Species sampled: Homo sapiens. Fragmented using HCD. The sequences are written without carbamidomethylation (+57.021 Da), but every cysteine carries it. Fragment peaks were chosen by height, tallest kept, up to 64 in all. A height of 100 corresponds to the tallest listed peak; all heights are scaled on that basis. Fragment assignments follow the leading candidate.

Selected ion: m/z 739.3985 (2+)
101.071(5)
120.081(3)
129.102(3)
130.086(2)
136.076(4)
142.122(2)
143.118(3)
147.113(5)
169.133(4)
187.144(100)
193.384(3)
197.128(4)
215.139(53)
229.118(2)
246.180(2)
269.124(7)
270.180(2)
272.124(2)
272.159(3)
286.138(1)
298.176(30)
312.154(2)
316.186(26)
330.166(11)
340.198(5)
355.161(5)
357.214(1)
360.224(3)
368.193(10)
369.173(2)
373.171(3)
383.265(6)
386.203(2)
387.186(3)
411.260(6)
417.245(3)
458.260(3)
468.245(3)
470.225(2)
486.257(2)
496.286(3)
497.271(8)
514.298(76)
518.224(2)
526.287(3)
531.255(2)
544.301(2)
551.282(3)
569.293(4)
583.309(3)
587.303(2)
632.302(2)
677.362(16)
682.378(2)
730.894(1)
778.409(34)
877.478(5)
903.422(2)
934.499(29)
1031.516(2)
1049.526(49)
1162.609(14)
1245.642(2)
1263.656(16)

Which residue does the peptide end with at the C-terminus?
That is lysine (K).

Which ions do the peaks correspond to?
147.113: y1; 246.180: y2; 360.224: y3; 417.245: y4; 514.298: y5; 677.362: y6; 778.409: y7; 877.478: y8; 934.499: y9; 1049.526: y10; 1162.609: y11; 1263.656: y12; 215.139: b2; 316.186: b3; 544.301: b5; 129.102: y1-H2O; 130.086: y1-NH3; 497.271: y5-NH3; 1031.516: y10-H2O; 1245.642: y12-H2O; 197.128: b2-H2O; 298.176: b3-H2O; 411.260: b4-H2O; 526.287: b5-H2O; 583.309: b6-H2O; 682.378: b7-H2O; 187.144: a2; 229.118: int. ID; 269.124: int. PGN; 272.124: int. DGV; 286.138: int. IDG; 312.154: int. TID-H2O; 330.166: int. TID; 368.193: int. PGNV; 373.171: int. DGVT; 387.186: int. TIDG; 136.076: imm. Y

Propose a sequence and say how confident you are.
TLTIDGVTYPGNVK, probability 0.99

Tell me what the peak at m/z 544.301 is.
The ion at m/z 544.301 is b5, corresponding to the first 5 residues (TLTID), charge 1+.

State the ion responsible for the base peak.
The signal at m/z 187.144 corresponds to a2, namely the first 2 residues (TL), charge 1+, minus CO.

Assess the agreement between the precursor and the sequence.
Calculated m/z 739.3985 implies an error of 0.0 ppm.